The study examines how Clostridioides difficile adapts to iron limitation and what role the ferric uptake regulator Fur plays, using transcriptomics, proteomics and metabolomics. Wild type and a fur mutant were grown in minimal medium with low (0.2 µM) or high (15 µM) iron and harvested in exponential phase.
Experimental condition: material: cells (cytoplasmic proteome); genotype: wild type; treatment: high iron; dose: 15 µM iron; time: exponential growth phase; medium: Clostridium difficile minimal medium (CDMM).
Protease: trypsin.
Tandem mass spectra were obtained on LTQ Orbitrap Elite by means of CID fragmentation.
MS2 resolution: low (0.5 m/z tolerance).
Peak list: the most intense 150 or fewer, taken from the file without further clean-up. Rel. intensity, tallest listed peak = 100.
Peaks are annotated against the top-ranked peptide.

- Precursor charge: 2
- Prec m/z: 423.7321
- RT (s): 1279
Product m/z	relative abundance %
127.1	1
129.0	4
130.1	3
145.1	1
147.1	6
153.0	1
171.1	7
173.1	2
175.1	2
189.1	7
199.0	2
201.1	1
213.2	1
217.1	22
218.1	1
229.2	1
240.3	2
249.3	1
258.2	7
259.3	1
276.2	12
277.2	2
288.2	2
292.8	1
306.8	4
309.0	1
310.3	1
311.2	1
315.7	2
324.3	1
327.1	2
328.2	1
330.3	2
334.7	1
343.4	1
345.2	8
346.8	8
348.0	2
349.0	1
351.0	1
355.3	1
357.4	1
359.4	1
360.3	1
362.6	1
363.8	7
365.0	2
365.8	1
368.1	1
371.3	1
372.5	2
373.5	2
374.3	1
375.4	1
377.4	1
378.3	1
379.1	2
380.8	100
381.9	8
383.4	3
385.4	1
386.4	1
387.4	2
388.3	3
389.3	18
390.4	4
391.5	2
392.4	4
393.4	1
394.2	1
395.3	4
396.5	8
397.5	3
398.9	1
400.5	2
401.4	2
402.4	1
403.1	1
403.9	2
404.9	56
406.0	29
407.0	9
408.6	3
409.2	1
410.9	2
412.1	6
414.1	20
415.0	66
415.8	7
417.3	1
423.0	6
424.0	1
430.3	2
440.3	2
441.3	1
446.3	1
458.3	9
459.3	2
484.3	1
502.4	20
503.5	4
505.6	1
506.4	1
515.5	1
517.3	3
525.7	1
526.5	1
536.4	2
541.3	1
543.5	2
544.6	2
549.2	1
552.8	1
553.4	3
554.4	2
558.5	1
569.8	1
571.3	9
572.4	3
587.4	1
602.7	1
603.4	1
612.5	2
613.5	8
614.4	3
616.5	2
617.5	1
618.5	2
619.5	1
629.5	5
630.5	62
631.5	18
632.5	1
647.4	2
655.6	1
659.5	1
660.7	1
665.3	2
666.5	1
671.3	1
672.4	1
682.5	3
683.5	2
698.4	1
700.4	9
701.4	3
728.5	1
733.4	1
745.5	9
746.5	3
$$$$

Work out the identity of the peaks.
y1 at 147.1, y2 at 276.2, y3 at 389.3, y4 at 502.4, y5 at 630.5, y6 at 745.5, b2 at 217.1, b3 at 345.2, b4 at 458.3, b5 at 571.3, b6 at 700.4, y2-H2O at 258.2, y5-H2O at 612.5, y5-NH3 at 613.5, b4-H2O at 440.3, b5-H2O at 553.4, b6-H2O at 682.5, a2 at 189.1, precursor-H2O 2+ at 415.0, y3 13C at 390.4, b4-H2O 13C at 441.3, b4 13C at 459.3, y4 13C at 503.5, b5 13C at 572.4, y5-NH3 13C at 614.4, y5 13C at 631.5, b6 13C at 701.4, y6 13C at 746.5

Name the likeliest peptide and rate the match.
TDQIIEK (confidence 99%)

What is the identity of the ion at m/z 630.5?
m/z 630.5 is due to y5, that is, the last 5 residues (QIIEK), charge 1+.

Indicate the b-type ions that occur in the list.
b2, b3, b4, b5 and b6.

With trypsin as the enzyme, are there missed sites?
Count: 0.

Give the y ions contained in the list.
y1, y2, y3, y4, y5 and y6.